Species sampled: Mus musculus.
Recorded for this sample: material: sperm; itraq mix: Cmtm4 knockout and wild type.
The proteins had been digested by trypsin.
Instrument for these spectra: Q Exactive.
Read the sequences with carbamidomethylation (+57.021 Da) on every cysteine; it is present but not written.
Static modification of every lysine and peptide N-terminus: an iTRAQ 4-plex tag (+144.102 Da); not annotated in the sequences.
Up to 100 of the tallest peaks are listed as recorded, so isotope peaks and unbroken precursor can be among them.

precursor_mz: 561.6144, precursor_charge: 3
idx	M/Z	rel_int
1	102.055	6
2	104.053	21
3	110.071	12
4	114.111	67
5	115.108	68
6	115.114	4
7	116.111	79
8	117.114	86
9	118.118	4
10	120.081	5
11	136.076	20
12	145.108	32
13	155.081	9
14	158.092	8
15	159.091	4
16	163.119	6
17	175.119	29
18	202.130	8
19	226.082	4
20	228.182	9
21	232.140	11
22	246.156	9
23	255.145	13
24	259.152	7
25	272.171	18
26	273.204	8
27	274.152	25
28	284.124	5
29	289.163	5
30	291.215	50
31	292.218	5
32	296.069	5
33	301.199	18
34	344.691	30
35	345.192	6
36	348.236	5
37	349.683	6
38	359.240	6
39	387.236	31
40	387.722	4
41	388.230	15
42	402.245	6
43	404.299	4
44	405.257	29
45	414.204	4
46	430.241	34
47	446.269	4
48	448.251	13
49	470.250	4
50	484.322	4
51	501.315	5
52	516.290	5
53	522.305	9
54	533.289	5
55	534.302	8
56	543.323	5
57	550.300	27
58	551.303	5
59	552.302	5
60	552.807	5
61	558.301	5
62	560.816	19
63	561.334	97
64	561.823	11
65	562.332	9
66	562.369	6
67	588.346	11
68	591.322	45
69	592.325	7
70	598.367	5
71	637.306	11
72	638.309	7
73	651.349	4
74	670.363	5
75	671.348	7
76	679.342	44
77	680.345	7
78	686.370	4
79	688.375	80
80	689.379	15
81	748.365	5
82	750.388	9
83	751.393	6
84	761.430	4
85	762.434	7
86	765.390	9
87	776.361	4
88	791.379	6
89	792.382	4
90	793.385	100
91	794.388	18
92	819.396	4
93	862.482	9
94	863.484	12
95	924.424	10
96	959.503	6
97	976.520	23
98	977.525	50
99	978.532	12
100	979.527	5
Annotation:
  291.215 y1
  405.257 y2
  534.302 y3
  591.322 y4
  688.375 y5
  344.691 y5++
  274.152 b1
  387.236 b2
  550.300 b3
  679.342 b4
  793.385 b5
  924.424 b6
  273.204 y1-H2O
  388.230 y2-NH3
  516.290 y3-H2O
  670.363 y5-H2O
  671.348 y5-NH3
  776.361 b5-NH3
  246.156 a1
  359.240 a2
  522.305 a3
  651.349 a4
  765.390 a5
  155.081 internal PG
  284.124 internal PGE
  102.055 E immonium
  104.053 M immonium
  136.076 Y immonium
  145.108 intact tag
  114.111 tag reporter
  115.108 tag reporter
  115.114 tag reporter
  116.111 tag reporter
  117.114 tag reporter
  118.118 tag reporter iso1
  292.218 y1 iso1
  345.192 y5++ iso1
  551.303 b3 iso1
  592.325 y4 iso1
  680.345 b4 iso1
  689.379 y5 iso1
  794.388 b5 iso1
Best candidate: EIYENMAPGENK [99%]
Elemental formula: C67[13C]6H115N17[15N]2O24S | Calculated mass: 1681.8225 Da | Bonds covered: 11 of 11 | Organism: Mus musculus | Neutral mass: 1681.821 Da | Order taken from the database: none